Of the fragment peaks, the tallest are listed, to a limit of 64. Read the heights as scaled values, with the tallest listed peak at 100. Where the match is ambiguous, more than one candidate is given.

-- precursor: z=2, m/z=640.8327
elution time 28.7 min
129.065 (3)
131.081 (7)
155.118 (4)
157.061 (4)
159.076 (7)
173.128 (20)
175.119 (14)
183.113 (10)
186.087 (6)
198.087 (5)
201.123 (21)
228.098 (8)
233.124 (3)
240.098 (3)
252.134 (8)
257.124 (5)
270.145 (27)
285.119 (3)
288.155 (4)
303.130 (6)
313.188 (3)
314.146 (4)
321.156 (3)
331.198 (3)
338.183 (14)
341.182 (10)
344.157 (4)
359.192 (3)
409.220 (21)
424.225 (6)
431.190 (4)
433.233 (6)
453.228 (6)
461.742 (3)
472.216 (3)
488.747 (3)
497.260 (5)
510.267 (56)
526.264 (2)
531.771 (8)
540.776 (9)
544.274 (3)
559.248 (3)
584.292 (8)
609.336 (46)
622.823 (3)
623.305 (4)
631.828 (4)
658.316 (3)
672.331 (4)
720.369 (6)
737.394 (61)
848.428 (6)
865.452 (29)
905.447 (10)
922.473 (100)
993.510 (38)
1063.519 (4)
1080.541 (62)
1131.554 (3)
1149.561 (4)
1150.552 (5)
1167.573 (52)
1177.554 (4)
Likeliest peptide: ISSAGQQVTAYR
Probability: 99%
Molecular formula: C54H89N17O19
Calculated monoisotopic mass: 1279.6521 Da
Bonds covered: 11 of 11
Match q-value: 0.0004
Order taken from the database: none
Fragment matches: int(AG) 129.065, int(SA-CO) 131.081, int(SA) 159.076, a2 173.128, y1 175.119, b2-H2O 183.113, int(GQ) 186.087, b2 201.123, int(QQ) 257.124, b3-H2O 270.145, b3 288.155, int(SSAG) 303.130, int(GQQ) 314.146, y2-NH3 321.156, a4 331.198, y2 338.183, b4-H2O 341.182, int(SAGQ) 344.157, b4 359.192, y3 409.220, y7-H2O^2 424.225, y7^2 433.233, y8-NH3^2 453.228, y8^2 461.742, y9-NH3^2 488.747, y9^2 497.260, y4 510.267, b6-H2O 526.264, y10-H2O^2 531.771, y10^2 540.776, b6 544.274, y11^2 584.292, y5 609.336, p-H2O^2 631.828, b7 672.331, y6-NH3 720.369, y6 737.394, y7-NH3 848.428, y7 865.452, y8-NH3 905.447, y8 922.473, y9 993.510, y10-NH3 1063.519, y10 1080.541, y11-H2O 1149.561, y11-NH3 1150.552, y11 1167.573

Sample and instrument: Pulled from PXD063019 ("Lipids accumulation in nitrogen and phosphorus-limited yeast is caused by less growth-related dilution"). Species in the dataset: Yarrowia lipolytica and Rhodotorula toruloides. Sample conditions: strain: IFO0880; material: cells; method: label-free data-dependent acquisition, Orbitrap Fusion Lumos. Enzyme: trypsin. Tandem mass spectra were obtained by HCD.